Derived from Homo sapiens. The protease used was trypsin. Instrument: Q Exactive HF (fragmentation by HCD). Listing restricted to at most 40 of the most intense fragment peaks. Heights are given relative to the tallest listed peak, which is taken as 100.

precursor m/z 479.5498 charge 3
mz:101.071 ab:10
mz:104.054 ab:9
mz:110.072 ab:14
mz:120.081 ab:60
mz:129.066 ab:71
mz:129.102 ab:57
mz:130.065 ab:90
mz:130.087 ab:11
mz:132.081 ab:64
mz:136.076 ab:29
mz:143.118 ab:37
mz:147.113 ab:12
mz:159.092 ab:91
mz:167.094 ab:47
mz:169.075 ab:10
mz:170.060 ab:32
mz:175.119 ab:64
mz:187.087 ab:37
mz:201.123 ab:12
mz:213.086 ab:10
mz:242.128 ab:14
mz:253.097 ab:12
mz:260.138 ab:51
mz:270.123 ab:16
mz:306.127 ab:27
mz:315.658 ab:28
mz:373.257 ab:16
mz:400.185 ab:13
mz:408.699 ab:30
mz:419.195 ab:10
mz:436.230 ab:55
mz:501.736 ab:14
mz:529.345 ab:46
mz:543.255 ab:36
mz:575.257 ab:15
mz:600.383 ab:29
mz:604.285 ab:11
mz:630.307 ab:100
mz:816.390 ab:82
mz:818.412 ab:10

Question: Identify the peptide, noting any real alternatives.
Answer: TWM(ox)WWH(cam)NFR (85%) / anything else (15%)

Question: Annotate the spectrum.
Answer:
ion	m/z
immonium M	104.054
immonium H	110.072
immonium F	120.081
immonium W	159.092
y1+	175.119
a2+	260.138
b2-H2O+	270.123
y4++	315.658
y5-NH3++	400.185
y5++	408.699
y3+	436.230
y6++	501.736
y7-CH4SO++	543.255
y7++	575.257
y4+	630.307
y5+	816.390

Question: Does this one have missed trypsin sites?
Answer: There are none.